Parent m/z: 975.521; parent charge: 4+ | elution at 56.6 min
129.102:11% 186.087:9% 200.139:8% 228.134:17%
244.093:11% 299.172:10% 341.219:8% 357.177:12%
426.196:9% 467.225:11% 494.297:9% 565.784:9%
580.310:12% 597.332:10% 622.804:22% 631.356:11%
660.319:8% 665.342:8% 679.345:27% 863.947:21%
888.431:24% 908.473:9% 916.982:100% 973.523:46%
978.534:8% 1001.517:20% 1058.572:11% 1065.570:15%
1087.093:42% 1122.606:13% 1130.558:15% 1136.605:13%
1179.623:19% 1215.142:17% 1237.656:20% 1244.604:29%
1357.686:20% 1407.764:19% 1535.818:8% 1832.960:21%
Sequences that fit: {"DSKTLDDLIENIIANAGGILPEAQGLTASYALHAYLK": 0.99}
PTMs: none
Elemental formula: C174H280N44O57
Calculated mass: 3898.0364 Da
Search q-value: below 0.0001
From protein: Vitamin B12-dependent ribonucleotide reductase (Amuc_1970, B2UNR7)
Protein's organism: Akkermansia muciniphila
Measured neutral mass: 3898.055 Da
Residues whose order the peaks leave open: D1-D6, D7-L8, G18-I19, P21-A23, G25-L26, Y30-L32, A34-K37
Explained peaks:
129.102:11%[y1-H2O] 186.087:9%[internal AN] 200.139:8%[internal NI-CO] 228.134:17%[internal NI]
244.093:11%[internal EN] 299.172:10%[internal IAN] 341.219:8%[internal NII] 357.177:12%[internal IEN]
426.196:9%[internal PEAQ] 467.225:11%[?] 494.297:9%[y4] 565.784:9%[b10 2+]
580.310:12%[?] 597.332:10%[?] 622.804:22%[b11 2+] 631.356:11%[y5]
660.319:8%[b6] 665.342:8%[?] 679.345:27%[b12 2+] 863.947:21%[b16 2+]
888.431:24%[b8] 908.473:9%[y17-NH3 2+] 916.982:100%[y17 2+] 973.523:46%[y18 2+]
978.534:8%[y8] 1001.517:20%[b9] 1058.572:11%[y20 2+] 1065.570:15%[y9]
1087.093:42%[y21 2+] 1122.606:13%[y22 2+] 1130.558:15%[b10] 1136.605:13%[y10]
1179.623:19%[y23 2+] 1215.142:17%[y24 2+] 1237.656:20%[y11] 1244.604:29%[b11]
1357.686:20%[b12] 1407.764:19%[y13] 1535.818:8%[y14] 1832.960:21%[y17]

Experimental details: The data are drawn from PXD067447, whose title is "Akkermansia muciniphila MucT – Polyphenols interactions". The origin of the sample is Akkermansia muciniphila ATCC BAA-835. Sample details: strain: MucT (ATCC BAA-835); material: cells; medium: basal medium; treatment: vehicle control; time: 12 h. The peptides result from digestion with trypsin. How were the spectra acquired? On Orbitrap Exploris 480, using HCD.